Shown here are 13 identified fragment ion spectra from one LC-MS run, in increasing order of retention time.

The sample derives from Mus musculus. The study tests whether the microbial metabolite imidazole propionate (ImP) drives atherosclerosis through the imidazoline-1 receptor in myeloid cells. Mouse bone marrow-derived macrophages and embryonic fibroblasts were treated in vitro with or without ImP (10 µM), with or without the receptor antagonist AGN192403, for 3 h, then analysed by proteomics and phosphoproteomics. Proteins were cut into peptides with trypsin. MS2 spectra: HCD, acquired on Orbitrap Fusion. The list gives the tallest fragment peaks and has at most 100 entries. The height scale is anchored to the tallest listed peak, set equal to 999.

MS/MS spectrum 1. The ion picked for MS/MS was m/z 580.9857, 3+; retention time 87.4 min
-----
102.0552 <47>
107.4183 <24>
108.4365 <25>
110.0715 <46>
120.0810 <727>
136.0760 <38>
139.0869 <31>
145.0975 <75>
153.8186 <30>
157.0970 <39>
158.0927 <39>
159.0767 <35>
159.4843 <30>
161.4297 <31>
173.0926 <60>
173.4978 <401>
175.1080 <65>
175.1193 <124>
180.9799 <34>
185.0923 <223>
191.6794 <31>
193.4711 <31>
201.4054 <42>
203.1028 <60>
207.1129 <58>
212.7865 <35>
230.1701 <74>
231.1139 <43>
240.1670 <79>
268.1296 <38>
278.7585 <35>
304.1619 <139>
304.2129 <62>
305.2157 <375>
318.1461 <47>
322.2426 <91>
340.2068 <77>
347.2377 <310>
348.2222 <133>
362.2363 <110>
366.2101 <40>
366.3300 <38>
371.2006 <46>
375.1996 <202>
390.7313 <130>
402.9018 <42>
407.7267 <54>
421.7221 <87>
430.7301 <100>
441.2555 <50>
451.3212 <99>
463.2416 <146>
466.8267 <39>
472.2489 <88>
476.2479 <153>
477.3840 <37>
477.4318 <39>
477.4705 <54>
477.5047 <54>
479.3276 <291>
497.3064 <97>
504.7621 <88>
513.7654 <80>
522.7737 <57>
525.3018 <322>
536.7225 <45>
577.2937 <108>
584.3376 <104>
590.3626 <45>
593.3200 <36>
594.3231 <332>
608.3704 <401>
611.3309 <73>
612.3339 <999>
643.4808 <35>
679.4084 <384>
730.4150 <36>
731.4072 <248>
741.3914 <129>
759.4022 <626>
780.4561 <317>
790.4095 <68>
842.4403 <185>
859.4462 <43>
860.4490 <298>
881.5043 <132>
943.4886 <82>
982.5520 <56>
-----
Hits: {"[TMTpro]-QSFLTEVEQLSR": "90%"}
Modified residues: a TMTpro tag on the N-terminus; Precursor mass error: -1.5 ppm; Residues the ladder does not order: Q1-S2, F3-L4, V7-S11
Peaks accounted for: {"imm(E)": 102.0552, "imm(F)": 120.0810, "y1-17": 158.0927, "y1": 175.1193, "intact tag": 305.2157, "y6^2": 366.2101, "y7-18^2": 421.7221, "y7^2": 430.7301, "y8-18^2": 472.2489, "y10^2": 611.3309, "y6": 731.4072, "b4": 780.4561, "y7-18": 842.4403, "y7": 860.4490, "b5": 881.5043, "y8-18": 943.4886}

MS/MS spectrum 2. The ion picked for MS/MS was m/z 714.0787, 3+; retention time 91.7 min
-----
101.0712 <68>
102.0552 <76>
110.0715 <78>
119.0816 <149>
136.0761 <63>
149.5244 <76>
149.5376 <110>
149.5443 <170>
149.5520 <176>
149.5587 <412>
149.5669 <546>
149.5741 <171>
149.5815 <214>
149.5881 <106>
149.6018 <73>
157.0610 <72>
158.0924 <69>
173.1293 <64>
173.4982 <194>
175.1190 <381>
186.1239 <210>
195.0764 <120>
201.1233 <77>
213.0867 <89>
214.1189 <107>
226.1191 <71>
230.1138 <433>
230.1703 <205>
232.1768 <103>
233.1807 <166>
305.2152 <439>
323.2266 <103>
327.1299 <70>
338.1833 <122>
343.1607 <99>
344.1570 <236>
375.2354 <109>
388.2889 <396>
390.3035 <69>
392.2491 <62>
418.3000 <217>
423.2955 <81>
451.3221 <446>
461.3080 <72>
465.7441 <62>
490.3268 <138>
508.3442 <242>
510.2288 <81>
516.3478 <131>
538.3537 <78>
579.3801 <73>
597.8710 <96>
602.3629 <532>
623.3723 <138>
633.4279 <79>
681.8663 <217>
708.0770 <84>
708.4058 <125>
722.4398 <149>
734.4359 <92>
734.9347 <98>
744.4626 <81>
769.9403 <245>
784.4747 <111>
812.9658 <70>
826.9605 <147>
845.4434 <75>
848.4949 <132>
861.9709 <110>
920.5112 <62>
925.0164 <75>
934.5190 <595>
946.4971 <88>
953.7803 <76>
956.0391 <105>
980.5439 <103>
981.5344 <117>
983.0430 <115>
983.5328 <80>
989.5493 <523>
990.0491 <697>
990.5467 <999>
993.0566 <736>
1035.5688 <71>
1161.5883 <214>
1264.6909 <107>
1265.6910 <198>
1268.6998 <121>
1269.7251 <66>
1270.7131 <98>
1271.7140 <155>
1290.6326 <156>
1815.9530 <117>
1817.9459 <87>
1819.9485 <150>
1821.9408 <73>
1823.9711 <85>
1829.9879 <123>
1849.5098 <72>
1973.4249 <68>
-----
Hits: {"[TMTpro]-LK[TMTpro]ESQTQDNITVR": "99%"}
Modified residues: a TMTpro tag on the N-terminus and a TMTpro tag on K2; Precursor mass error: -0.1 ppm; Residues the ladder does not order: S4-Q5, Q7-D8, T11-V12
Peaks accounted for: {"imm(Q)": 101.0712, "imm(E)": 102.0552, "y1-17": 158.0924, "y1": 175.1190, "intact tag": 305.2152, "y3": 375.2354, "a1": 390.3035, "b1": 418.3000, "b3^2": 490.3268, "b5^2": 597.8710, "y5": 602.3629, "precursor-18^3": 708.0770, "precursor-17^3": 708.4058, "b8^2": 769.9403, "b9^2": 826.9605, "y7": 845.4434, "y12^2": 861.9709, "b11-18^2": 925.0164, "y8": 946.4971, "y10": 1161.5883, "y11": 1290.6326}

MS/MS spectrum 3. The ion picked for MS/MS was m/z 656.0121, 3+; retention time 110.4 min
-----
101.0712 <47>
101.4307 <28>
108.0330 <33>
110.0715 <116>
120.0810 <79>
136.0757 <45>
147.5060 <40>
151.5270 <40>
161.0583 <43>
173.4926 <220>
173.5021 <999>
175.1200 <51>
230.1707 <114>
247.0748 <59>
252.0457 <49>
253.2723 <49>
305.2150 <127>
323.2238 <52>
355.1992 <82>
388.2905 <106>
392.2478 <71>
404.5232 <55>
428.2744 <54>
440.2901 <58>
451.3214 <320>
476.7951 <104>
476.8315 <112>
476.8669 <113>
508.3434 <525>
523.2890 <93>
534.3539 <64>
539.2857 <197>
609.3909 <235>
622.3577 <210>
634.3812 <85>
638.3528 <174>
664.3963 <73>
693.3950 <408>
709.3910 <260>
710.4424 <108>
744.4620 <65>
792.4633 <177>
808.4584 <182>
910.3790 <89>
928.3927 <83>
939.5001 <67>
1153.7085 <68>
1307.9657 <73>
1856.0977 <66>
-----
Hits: {"[TMTpro]-SM[Oxidation]VAVMDSDTTGK[TMTpro]": "85%", "[TMTpro]-SMVAVM[Oxidation]DSDTTGK[TMTpro]": "10%"}
Modified residues: a TMTpro tag on the N-terminus, oxidation on M2 and a TMTpro tag on K13; Precursor mass error: +5.1 ppm; Residues the ladder does not order: D7-D9
Peaks accounted for, taking the likeliest candidate: {"intact tag": 305.2150, "b1": 392.2478, "y1": 451.3214, "y2": 508.3434, "b2": 539.2857, "y3": 609.3909, "b3": 638.3528, "b4": 709.3910, "y4": 710.4424, "b5-64": 744.4620, "b5": 808.4584, "b6": 939.5001}

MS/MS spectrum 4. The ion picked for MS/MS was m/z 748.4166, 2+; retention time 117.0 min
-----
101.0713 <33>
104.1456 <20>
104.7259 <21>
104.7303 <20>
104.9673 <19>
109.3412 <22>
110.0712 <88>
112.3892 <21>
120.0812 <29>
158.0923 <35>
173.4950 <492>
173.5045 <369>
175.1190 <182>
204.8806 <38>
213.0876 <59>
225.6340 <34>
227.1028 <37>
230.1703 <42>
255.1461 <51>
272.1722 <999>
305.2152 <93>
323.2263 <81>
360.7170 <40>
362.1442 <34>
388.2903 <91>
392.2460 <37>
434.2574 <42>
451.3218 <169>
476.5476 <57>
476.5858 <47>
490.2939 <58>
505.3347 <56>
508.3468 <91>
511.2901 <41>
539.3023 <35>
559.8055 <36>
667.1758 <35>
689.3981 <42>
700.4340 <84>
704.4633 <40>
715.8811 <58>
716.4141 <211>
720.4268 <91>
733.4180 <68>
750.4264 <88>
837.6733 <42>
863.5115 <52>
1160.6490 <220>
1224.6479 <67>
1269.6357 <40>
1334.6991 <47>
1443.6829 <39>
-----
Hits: {"[TMTpro]-SISTGLM[Oxidation]VDPR": "90%"}
Modified residues: a TMTpro tag on the N-terminus and oxidation on M7; Precursor mass error: +10.0 ppm; Residues the ladder does not order: S3-G5, M7-D9
Peaks accounted for: {"y1-17": 158.0923, "y1": 175.1190, "y2-17": 255.1461, "y2": 272.1722, "intact tag": 305.2152, "b1": 392.2460, "b2": 505.3347, "precursor-64^2": 716.4141, "b5": 750.4264, "b6": 863.5115, "b9-64": 1160.6490, "b9": 1224.6479}

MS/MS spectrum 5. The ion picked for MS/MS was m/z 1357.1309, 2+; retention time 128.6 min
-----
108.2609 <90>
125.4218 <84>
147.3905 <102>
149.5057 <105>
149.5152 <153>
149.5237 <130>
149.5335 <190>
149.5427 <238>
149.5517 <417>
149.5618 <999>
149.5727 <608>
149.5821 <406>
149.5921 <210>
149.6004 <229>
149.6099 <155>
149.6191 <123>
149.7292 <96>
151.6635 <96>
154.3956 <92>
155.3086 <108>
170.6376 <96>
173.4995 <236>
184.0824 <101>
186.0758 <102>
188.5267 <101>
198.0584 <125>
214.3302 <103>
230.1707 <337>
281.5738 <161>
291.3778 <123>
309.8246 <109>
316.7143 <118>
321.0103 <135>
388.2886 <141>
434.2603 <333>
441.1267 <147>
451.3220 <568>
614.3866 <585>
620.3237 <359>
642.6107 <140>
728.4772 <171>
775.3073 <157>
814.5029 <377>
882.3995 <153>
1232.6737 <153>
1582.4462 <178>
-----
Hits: {"[TMTpro]-EGETC[Carbamidomethyl]GAEDNDTC[Carbamidomethyl]GVSLYK[TMTpro]": "90%"}
Modified residues: a TMTpro tag on the N-terminus, carbamidomethylation on C5, carbamidomethylation on C13 and a TMTpro tag on K19; Precursor mass error: -1.2 ppm; Residues the ladder does not order: G2-E3, T4-V15, S16-L17
Peaks accounted for: {"b1": 434.2603, "y1": 451.3220, "y2": 614.3866, "b3": 620.3237, "y4": 814.5029}

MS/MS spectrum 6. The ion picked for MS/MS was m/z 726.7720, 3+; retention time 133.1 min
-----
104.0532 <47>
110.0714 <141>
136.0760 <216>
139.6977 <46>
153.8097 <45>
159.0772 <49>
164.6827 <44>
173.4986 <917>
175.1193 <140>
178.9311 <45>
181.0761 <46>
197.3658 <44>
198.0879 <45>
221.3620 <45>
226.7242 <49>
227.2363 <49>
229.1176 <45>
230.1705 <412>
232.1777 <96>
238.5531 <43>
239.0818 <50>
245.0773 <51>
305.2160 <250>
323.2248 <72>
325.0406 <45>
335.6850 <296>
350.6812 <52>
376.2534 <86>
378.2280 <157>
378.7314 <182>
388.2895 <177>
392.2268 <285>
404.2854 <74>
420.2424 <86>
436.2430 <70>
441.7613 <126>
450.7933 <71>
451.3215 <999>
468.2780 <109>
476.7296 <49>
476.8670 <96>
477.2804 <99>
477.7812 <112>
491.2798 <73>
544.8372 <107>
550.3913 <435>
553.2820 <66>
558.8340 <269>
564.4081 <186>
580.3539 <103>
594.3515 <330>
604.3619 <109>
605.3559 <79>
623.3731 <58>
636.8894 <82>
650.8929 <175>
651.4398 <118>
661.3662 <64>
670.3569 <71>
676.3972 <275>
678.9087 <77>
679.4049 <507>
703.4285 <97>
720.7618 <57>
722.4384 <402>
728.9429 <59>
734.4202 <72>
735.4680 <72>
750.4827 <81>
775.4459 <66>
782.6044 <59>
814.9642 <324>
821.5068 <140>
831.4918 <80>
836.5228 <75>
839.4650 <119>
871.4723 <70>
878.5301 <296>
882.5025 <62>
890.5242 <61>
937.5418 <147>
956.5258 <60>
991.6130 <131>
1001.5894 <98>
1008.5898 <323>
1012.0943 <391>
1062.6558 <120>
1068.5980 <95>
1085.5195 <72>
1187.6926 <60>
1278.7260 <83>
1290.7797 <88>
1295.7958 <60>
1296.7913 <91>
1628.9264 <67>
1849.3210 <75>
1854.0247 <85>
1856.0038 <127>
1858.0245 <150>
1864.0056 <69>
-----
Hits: {"[TMTpro]-YK[TMTpro]SEALGVGDVK[TMTpro]": "99%"}
Modified residues: a TMTpro tag on the N-terminus, a TMTpro tag on K2 and a TMTpro tag on K12; Precursor mass error: +2.9 ppm; Residues the ladder does not order: S3-E4, G9-D10
Peaks accounted for: {"imm(Y)": 136.0760, "intact tag": 305.2160, "b2^2": 450.7933, "y1": 451.3215, "b1": 468.2780, "y2": 550.3913, "b4^2": 558.8340, "b5^2": 594.3515, "b6^2": 650.8929, "b7^2": 679.4049, "precursor-18^3": 720.7618, "y4": 722.4384, "b8^2": 728.9429, "b10^2": 814.9642, "y5": 821.5068, "y6": 878.5301, "y7": 991.6130, "y8": 1062.6558, "b5": 1187.6926, "y10": 1278.7260, "b10": 1628.9264}

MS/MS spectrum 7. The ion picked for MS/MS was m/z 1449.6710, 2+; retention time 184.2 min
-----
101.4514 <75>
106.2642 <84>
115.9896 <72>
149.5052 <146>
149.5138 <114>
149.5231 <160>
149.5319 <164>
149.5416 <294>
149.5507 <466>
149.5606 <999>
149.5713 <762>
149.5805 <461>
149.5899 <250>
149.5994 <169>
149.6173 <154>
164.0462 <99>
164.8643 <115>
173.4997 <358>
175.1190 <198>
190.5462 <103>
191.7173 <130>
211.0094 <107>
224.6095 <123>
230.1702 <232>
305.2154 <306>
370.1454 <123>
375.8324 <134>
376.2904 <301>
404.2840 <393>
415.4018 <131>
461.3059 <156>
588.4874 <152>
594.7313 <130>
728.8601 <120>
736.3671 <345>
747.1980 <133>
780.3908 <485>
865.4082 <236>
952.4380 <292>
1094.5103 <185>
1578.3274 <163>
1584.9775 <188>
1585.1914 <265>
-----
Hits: {"[TMTpro]-VGC[Carbamidomethyl]DESPSPSEQQVAQDTEEVFR": "90%"}
Modified residues: a TMTpro tag on the N-terminus and carbamidomethylation on C3; Precursor mass error: -1.2 ppm; Residues the ladder does not order: C3-D4, P7-V14, A15-D17, T18-F22
Peaks accounted for: {"y1": 175.1190, "intact tag": 305.2154, "a1": 376.2904, "b1": 404.2840, "b2": 461.3059, "b4": 736.3671, "y6": 780.3908, "b5": 865.4082, "b6": 952.4380, "y9": 1094.5103}

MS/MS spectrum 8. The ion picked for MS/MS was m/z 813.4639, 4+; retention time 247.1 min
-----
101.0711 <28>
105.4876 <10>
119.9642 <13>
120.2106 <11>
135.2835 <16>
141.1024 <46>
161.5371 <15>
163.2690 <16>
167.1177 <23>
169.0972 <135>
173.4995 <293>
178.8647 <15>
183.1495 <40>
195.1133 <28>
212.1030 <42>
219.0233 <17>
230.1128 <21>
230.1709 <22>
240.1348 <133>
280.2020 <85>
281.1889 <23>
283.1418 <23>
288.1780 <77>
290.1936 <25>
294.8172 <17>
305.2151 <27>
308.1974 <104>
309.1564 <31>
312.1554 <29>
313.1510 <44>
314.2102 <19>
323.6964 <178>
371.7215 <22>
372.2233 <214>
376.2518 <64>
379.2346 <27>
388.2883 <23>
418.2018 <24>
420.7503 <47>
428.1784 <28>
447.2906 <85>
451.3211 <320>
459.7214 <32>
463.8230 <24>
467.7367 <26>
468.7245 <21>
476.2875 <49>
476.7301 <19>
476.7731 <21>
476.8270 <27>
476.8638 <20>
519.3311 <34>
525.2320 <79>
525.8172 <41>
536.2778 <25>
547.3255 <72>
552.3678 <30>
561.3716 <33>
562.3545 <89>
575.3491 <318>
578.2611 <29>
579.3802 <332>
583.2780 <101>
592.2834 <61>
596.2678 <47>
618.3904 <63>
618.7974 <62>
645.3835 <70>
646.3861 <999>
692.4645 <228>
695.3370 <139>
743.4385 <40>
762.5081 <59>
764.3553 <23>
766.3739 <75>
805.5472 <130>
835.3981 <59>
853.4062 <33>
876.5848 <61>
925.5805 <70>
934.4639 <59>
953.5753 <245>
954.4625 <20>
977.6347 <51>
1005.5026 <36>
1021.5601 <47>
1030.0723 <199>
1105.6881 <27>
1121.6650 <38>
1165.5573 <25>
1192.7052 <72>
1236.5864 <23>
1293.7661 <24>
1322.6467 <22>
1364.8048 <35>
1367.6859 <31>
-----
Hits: {"[TMTpro]-AAQAPPLPAAPPNTDAVASTQTALLQK[TMTpro]": "99%"}
Modified residues: a TMTpro tag on the N-terminus and a TMTpro tag on K27; Precursor mass error: +1.4 ppm; Residues the ladder does not order: P6-L7, P8-A9, P11-V17, S19-T20
Peaks accounted for: {"imm(Q)": 101.0711, "int(AP-28)": 141.1024, "int(PP-28)": 167.1177, "int(AP)": 169.0972, "int(PP)": 195.1133, "int(PN)": 212.1030, "int(TQ)": 230.1128, "int(PAA)": 240.1348, "y2^2": 290.1936, "intact tag": 305.2151, "int(PPL)": 308.1974, "int(PPN)": 309.1564, "int(PNT)": 313.1510, "b1": 376.2518, "int(APPL)": 379.2346, "int(PNTD)": 428.1784, "b2": 447.2906, "y1": 451.3211, "int(PPLPA)": 476.2875, "int(PPNTD)": 525.2320, "int(PPLPAA)": 547.3255, "y2-18": 561.3716, "y2-17": 562.3545, "b3": 575.3491, "y2": 579.3802, "int(PPNTDA)": 596.2678, "a4": 618.3904, "b4": 646.3861, "y3": 692.4645, "b5": 743.4385, "y4": 805.5472, "y5": 876.5848, "a7": 925.5805, "b7": 953.5753, "y6": 977.6347, "y17-17^2": 1021.5601, "y17^2": 1030.0723, "y7": 1105.6881, "b9": 1121.6650, "b10": 1192.7052, "y9": 1293.7661, "y10": 1364.8048}

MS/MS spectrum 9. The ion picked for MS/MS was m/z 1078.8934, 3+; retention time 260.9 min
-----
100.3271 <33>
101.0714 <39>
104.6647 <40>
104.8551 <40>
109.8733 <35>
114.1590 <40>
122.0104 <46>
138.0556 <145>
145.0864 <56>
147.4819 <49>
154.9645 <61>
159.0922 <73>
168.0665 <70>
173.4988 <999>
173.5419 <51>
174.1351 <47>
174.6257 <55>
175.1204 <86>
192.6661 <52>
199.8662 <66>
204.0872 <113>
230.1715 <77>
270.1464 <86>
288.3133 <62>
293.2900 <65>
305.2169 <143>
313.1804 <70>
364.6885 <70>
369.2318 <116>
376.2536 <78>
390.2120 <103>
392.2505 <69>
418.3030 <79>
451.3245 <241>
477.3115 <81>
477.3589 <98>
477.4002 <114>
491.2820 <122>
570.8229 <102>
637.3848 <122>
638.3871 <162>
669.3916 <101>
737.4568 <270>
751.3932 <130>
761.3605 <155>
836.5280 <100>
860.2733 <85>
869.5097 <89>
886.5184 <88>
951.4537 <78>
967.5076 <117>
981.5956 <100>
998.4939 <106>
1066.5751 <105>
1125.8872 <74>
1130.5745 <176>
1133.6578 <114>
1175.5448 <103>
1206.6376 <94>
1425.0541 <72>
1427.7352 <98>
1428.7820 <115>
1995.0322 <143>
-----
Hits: {"[TMTpro]-AVYVVDDASVLGAQDPTVYGDSAGEK[TMTpro]": "90%"}
Modified residues: a TMTpro tag on the N-terminus and a TMTpro tag on K26; Precursor mass error: -0.2 ppm; Residues the ladder does not order: V2-Y3, A8-D15, P16-V18, G20-A23, G24-E25
Peaks accounted for: {"imm(Q)": 101.0714, "intact tag": 305.2169, "b1": 376.2536, "y1": 451.3245, "y3": 637.3848, "b3": 638.3871, "b4": 737.4568, "b5": 836.5280, "y7": 967.5076, "b7": 1066.5751, "y8": 1130.5745, "b9-18": 1206.6376, "y11": 1427.7352}

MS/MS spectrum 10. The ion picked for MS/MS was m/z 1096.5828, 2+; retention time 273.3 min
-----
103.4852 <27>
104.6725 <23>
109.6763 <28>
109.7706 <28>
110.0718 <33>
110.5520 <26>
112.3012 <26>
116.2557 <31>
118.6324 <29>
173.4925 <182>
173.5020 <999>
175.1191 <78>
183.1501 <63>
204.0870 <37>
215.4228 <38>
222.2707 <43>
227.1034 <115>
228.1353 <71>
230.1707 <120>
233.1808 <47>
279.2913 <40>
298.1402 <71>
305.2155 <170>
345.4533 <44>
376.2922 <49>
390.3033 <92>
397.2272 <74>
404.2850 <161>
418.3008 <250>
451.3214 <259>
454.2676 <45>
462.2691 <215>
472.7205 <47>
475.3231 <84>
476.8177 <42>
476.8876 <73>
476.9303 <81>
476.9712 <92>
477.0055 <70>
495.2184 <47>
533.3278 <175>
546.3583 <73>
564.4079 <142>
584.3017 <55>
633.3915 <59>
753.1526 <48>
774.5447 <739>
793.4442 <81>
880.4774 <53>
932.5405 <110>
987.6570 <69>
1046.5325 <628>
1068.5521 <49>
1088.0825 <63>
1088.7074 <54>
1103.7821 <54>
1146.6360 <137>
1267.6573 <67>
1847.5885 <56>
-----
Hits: {"[TMTpro]-IGASLADVDPMQLDTSVR": "90%"}
Modified residues: a TMTpro tag on the N-terminus; Precursor mass error: +1.4 ppm; Residues the ladder does not order: L5-D7, V8-D9, P10-D14, T15-V17
Peaks accounted for: {"y1": 175.1191, "intact tag": 305.2155, "a1": 390.3033, "b1": 418.3008, "y4": 462.2691, "b2": 475.3231, "b3": 546.3583, "b4": 633.3915, "b7": 932.5405, "y9": 1046.5325, "b9": 1146.6360}

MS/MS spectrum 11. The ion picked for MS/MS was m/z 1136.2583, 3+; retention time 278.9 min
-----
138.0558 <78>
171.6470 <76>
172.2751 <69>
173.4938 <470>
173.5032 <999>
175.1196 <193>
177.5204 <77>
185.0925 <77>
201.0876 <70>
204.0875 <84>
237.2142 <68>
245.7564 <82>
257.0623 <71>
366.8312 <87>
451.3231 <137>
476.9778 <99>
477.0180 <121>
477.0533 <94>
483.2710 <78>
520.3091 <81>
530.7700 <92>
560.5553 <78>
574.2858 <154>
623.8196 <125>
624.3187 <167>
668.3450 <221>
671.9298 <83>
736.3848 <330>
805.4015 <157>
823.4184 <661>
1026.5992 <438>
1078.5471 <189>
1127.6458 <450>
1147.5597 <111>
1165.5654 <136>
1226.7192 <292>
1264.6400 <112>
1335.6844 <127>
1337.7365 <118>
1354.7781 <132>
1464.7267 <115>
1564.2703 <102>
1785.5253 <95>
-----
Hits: {"[TMTpro]-GSASESPSASVAEATTTDVQVTPTALLQLDR": "90%"}
Modified residues: a TMTpro tag on the N-terminus; Precursor mass error: +2.8 ppm; Residues the ladder does not order: G1-A3, S4-E5, P7-A9, A14-V19, P23-D30
Peaks accounted for: {"y1": 175.1196, "int(SP)": 185.0925, "int(AE)": 201.0876, "b3": 520.3091, "b5": 736.3848, "b6-18": 805.4015, "b6": 823.4184, "y9": 1026.5992, "b9": 1078.5471, "y10": 1127.6458, "b10-18": 1147.5597, "b10": 1165.5654, "y11": 1226.7192, "b11": 1264.6400, "b12": 1335.6844, "y12-17": 1337.7365, "y12": 1354.7781, "b13": 1464.7267}

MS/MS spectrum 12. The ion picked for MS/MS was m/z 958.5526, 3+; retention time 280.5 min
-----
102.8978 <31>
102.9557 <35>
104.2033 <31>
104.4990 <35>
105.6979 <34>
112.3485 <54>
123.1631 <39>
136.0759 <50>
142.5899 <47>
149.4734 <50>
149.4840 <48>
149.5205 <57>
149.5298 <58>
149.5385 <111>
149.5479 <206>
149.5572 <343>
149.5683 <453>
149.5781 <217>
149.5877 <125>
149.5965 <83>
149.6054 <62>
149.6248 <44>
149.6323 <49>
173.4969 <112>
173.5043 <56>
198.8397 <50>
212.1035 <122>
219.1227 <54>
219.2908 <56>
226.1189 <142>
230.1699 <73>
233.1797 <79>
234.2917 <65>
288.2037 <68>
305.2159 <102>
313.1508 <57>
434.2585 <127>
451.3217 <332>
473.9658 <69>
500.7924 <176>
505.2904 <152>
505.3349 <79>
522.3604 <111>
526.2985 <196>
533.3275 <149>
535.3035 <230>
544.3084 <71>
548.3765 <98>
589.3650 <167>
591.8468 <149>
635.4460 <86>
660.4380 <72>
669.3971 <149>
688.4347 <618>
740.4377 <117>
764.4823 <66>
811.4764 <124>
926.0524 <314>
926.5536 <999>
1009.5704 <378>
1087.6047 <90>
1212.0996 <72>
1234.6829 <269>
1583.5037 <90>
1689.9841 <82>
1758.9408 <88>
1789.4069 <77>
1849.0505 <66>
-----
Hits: {"[TMTpro]-VANVPNTSLLVNIPQPTAASMK[TMTpro]": "90%"}
Modified residues: a TMTpro tag on the N-terminus and a TMTpro tag on K22; Precursor mass error: +0.6 ppm; Residues the ladder does not order: V1-N3, P5-S8, L9-I13, P14-Q15, P16-T17, S20-M21
Peaks accounted for: {"intact tag": 305.2159, "int(PNT)": 313.1508, "y1": 451.3217, "y7^2": 505.2904, "b3": 589.3650, "a4": 660.4380, "y3": 669.3971, "b4": 688.4347, "y4": 740.4377, "y5": 811.4764, "y7": 1009.5704, "b8": 1087.6047, "y9": 1234.6829}

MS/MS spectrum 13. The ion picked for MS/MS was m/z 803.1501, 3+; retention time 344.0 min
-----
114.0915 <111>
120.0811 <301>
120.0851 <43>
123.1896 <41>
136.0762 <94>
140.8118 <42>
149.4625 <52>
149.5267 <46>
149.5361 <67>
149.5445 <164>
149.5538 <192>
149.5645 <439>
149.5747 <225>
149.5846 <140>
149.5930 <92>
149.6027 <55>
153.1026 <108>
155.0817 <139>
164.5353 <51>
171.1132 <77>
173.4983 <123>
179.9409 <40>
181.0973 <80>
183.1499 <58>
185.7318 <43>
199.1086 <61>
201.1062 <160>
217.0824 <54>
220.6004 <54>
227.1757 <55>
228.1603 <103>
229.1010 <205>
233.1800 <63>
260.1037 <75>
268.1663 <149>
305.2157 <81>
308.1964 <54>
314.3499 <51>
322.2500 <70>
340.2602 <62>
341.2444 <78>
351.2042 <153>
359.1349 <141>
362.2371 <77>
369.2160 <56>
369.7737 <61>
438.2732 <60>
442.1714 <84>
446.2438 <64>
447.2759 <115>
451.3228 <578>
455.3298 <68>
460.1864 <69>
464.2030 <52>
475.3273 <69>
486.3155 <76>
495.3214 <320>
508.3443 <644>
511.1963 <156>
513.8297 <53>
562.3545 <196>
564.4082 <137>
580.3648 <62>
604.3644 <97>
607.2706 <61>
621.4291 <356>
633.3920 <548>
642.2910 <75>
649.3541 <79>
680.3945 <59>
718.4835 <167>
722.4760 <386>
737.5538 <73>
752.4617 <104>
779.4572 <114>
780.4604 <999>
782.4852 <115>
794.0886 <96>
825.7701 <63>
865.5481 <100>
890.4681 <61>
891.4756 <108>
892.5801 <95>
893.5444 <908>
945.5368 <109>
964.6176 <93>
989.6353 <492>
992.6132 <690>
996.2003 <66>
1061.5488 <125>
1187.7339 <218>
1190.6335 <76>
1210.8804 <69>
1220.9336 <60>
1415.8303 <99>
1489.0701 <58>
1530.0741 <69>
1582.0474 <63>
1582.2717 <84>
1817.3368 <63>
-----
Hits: {"[TMTpro]-GISAFLVPMPTPGLTLGK[TMTpro]": "99%"}
Modified residues: a TMTpro tag on the N-terminus and a TMTpro tag on K18; Precursor mass error: +3.3 ppm; Residues the ladder does not order: I2-S3, P8-M9, P10-T11, G13-L14
Peaks accounted for: {"imm(F)": 120.0811, "int(PG)": 155.0817, "int(GL)": 171.1132, "int(PT-18)": 181.0973, "int(PT)": 199.1086, "int(PM-28)": 201.1062, "int(PM)": 229.1010, "int(PGL)": 268.1663, "intact tag": 305.2157, "b1": 362.2371, "int(TPGL)": 369.2160, "y1": 451.3228, "y7-18^2": 486.3155, "y7^2": 495.3214, "y2": 508.3443, "b3": 562.3545, "y3": 621.4291, "b4": 633.3920, "y4": 722.4760, "a5": 752.4617, "b5": 780.4604, "a6": 865.5481, "y6": 892.5801, "b6": 893.5444, "a7": 964.6176, "y7": 989.6353, "b7": 992.6132, "y9": 1187.7339, "y11": 1415.8303}